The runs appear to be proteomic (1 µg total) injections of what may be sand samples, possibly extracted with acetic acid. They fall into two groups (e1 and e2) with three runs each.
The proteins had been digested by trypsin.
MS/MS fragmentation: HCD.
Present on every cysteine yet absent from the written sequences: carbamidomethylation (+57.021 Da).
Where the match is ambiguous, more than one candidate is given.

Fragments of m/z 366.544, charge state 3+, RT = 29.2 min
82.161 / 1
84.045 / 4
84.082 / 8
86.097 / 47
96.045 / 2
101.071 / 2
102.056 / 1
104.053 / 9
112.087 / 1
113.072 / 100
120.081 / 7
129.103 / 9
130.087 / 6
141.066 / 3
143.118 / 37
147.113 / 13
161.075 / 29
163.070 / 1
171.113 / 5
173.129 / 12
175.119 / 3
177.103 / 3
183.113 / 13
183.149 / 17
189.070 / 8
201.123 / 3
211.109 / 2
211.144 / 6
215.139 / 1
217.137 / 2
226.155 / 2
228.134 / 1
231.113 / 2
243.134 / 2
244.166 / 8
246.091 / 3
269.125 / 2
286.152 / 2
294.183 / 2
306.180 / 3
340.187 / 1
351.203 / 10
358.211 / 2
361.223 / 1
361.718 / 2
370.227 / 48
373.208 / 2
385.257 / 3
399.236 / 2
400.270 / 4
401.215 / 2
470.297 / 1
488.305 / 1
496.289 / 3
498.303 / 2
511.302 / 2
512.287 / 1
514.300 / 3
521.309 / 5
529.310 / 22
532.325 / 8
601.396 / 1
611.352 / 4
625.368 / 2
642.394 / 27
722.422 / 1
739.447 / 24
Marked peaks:
m/z 147.113: y1 +K
m/z 244.166: y2 +P
m/z 400.270: y3 +R
m/z 529.310: y4 +E
m/z 642.394: y5 +L
m/z 739.447: y6 +P
m/z 370.227: y6++
m/z 189.070: b2 +GM
m/z 246.091: b3 +G
m/z 129.103: y1-H2O
m/z 130.087: y1-NH3
m/z 226.155: y2-H2O
m/z 511.302: y4-H2O
m/z 512.287: y4-NH3
m/z 625.368: y5-NH3
m/z 722.422: y6-NH3
m/z 361.223: y6-H2O++
m/z 361.718: y6-NH3++
m/z 161.075: a2
m/z 143.118: int. GL-CO
m/z 171.113: int. GL
m/z 183.149: int. LP-CO
m/z 211.144: int. LP
m/z 215.139: int. LE-CO
m/z 243.134: int. LE
m/z 286.152: int. ER
m/z 340.187: int. PLE
m/z 399.236: int. LER
m/z 496.289: int. PLER
m/z 84.045: Imm-E-H2O
m/z 84.082: Imm-K-NH3
m/z 86.097: Imm-L/I
m/z 102.056: Imm-E
m/z 104.053: Imm-M
m/z 112.087: Imm-R-NH3
Call: GMGLPLERPK
Confidence: near certain, 99%
Other contenders: none close
Mods: none | Formula: C48H84N14O13S | Bonds covered: 8 of 9 | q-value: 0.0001 | Precursor neutral mass: 1096.610 Da